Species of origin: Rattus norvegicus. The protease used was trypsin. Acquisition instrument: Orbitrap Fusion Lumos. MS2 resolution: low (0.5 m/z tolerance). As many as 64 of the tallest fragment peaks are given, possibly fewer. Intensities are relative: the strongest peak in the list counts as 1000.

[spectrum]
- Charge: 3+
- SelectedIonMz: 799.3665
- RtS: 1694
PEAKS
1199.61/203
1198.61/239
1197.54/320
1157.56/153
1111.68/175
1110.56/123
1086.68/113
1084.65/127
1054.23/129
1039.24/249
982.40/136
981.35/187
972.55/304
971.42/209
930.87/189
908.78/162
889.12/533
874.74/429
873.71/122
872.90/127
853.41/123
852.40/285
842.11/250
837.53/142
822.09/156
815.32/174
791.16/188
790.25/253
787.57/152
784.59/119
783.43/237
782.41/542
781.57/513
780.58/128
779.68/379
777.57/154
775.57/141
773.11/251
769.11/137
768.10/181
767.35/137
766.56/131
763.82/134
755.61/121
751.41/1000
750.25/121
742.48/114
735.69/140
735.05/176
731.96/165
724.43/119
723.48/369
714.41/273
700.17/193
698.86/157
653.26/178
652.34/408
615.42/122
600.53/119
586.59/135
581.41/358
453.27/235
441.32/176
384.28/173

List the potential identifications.
VEKEEVSGGGGGISEEEAAQYDR, 0.99

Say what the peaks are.
y(3) (453.27) | y(4) (581.41) | b(13)++ (600.53) | b(5) (615.42) | y(5) (652.34) | y(5) iso1 (653.26) | b(6) (714.41) | y(6) or y(21)+++ (723.48) | b(16)++ (773.11) | b(17)++ (837.53) | y(17)++ (842.11) | y(7) (852.40) | y(7) iso1 (853.41) | b(18)++ (872.90) | b(19)++ (908.78) | b(20)++ or b(10) (972.55) | y(8) (981.35) | y(8) iso1 (982.40) | b(21)++ (1054.23) | y(21)++ (1084.65) | y(9) (1110.56) | b(22)++ (1111.68) | y(10) (1197.54) | y(10) iso1 (1198.61)

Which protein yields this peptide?
SUMO-activating enzyme subunit 1 (Sae1, Q6AXQ0), residues 2 to 24 (shared; other genes: 1).

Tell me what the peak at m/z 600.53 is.
The signal at m/z 600.53 is annotated b(13)++: the first 13 residues (VEKEEVSGGGGGI), charge 2+.